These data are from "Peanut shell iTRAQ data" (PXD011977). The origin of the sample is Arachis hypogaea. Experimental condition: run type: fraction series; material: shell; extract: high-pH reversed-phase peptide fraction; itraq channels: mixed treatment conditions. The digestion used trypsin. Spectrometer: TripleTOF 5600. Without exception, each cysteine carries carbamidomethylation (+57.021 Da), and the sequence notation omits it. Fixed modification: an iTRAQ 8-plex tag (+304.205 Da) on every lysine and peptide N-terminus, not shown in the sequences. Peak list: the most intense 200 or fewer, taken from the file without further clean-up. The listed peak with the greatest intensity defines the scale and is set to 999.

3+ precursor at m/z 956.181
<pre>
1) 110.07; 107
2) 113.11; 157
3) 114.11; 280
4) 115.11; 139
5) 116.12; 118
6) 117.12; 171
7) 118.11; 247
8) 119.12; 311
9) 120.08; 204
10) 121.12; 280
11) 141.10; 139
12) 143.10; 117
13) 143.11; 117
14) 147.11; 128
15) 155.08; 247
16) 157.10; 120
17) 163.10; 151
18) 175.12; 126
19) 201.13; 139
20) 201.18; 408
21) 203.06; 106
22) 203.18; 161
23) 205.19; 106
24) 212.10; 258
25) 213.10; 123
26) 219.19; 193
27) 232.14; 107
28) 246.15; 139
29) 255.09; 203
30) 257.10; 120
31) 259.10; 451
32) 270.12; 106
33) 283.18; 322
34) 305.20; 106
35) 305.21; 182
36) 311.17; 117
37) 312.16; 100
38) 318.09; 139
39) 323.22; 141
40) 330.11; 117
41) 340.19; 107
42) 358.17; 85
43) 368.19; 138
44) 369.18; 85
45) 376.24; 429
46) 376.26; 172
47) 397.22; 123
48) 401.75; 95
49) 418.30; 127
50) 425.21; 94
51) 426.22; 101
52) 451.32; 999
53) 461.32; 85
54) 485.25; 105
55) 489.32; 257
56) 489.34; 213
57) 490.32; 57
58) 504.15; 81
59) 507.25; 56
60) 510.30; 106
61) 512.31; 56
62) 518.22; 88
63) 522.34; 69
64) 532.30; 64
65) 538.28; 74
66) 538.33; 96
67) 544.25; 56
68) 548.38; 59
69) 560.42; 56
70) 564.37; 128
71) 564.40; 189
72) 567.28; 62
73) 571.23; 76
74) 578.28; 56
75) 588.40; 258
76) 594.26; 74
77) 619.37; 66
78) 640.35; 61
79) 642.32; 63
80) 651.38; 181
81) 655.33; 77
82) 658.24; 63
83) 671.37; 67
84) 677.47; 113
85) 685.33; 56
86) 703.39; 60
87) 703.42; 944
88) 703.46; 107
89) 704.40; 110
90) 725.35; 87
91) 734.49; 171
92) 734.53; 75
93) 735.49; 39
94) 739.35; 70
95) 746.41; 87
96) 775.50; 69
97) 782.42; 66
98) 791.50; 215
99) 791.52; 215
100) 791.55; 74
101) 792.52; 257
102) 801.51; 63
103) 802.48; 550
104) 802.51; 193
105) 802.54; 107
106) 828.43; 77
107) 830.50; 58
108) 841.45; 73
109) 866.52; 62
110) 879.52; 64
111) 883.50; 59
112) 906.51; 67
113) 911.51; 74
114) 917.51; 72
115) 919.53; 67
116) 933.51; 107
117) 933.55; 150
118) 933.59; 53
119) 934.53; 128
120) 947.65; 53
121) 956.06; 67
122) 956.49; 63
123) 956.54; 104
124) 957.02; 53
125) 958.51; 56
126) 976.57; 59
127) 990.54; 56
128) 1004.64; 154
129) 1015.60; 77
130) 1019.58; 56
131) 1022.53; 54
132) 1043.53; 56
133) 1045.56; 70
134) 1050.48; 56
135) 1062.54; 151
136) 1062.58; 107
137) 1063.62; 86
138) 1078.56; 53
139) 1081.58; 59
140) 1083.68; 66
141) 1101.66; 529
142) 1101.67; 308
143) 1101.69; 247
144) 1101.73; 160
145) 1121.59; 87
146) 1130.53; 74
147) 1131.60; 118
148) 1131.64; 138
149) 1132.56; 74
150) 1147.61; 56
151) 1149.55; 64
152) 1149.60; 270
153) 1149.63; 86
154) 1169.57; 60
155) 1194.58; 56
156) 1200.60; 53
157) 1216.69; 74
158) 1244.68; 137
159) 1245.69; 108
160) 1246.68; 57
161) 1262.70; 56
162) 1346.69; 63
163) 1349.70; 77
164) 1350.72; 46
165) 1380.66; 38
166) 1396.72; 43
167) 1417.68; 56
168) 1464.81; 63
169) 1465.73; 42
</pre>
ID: ALVDVMESLSDDADPGGVGGLIK, probability 0.99
Modifications: only the fixed ones
Elemental formula: C110[13C]14H208N30[15N]2O42S
Calculated monoisotopic mass: 2865.5255 Da
Cleavages seen: 17 of 22
Protein's organism: Arachis hypogaea
Measured neutral mass: 2865.521 Da
Residues whose order the peaks leave open: D11-D14, G16-V18
Ions assigned:
reporter ion: 113.11
reporter ion: 114.11
reporter ion: 115.11
reporter ion: 116.12
reporter ion: 117.12
reporter ion: 118.11
reporter ion: 119.12
reporter ion: 121.12
internal PGG: 212.10
internal PGGV: 311.17
internal PGGVG: 368.19
b1: 376.24
internal PGGVGG: 425.21
y1: 451.32
b2: 489.34
y2: 564.40
b3: 588.40
y3: 677.47
b4: 703.42
y4: 734.49
y4 M+1: 735.49
y5: 791.52
b5: 802.51
b6: 933.55
y17-H2O++: 958.51
y8: 1004.64
b7: 1062.58
y9: 1101.69
b8-H2O: 1131.60
b8: 1149.60
b9-H2O: 1244.68
b9-H2O M+1: 1245.69
b9: 1262.70
b10: 1349.70